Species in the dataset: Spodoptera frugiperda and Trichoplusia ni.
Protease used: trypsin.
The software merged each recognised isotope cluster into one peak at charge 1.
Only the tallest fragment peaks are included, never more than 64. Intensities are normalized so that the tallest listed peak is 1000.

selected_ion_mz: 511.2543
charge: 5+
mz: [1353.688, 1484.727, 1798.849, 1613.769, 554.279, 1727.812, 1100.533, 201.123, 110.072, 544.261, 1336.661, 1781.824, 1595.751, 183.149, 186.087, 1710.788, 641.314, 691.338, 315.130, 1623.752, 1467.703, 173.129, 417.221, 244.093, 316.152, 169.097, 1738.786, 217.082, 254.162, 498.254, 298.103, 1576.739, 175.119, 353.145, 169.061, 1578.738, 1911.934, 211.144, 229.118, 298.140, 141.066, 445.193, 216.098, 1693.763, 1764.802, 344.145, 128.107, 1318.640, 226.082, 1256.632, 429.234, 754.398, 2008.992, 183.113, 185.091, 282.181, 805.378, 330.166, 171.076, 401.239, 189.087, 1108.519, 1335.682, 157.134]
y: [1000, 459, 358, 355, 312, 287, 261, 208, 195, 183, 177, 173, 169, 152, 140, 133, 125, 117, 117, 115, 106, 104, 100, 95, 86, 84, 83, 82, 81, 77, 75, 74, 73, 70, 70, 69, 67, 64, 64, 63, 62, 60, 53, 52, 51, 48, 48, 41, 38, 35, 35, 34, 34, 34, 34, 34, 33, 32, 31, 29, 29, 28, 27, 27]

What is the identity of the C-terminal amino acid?
Arginine, R.

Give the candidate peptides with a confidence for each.
VTDLDPLANEMPRPPTNHHNQR (prob. 0.99)

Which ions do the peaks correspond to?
{"y1": 175.119, "y3": 417.221, "y4": 554.279, "y5": 691.338, "y6": 805.378, "y9": 1100.533, "y10": 1256.632, "y11": 1353.688, "y12": 1484.727, "y13": 1613.769, "y14": 1727.812, "y15": 1798.849, "y16": 1911.934, "y17": 2008.992, "b2": 201.123, "b3": 316.152, "b4": 429.234, "b5": 544.261, "b6": 641.314, "b7": 754.398, "y11-H2O": 1335.682, "y11-NH3": 1336.661, "y12-NH3": 1467.703, "y13-H2O": 1595.751, "y14-NH3": 1710.788, "y15-NH3": 1781.824, "b2-H2O": 183.113, "b3-H2O": 298.140, "a2": 173.129, "a4": 401.239, "int PL-CO": 183.149, "int AN": 186.087, "int TD-CO": 189.087, "int PL": 211.144, "int TN": 216.098, "int TD": 217.082, "int NE-H2O": 226.082, "int DL": 229.118, "int NE": 244.093, "int PR": 254.162, "int PLA": 282.181, "int ANE": 315.130, "int TDL": 330.166, "int DLD": 344.145, "int TDLD": 445.193, "imm(H)": 110.072}

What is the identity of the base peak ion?
Identity of m/z 1353.688: y11 - the last 11 residues (PRPPTNHHNQR), charge 1+.

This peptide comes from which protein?
LIM zinc-binding domain-containing Nebulette isoform X1 (LOC118279653, A0A9R0E569, Spodoptera frugiperda), residues 298 to 319 (shared; other genes: 1).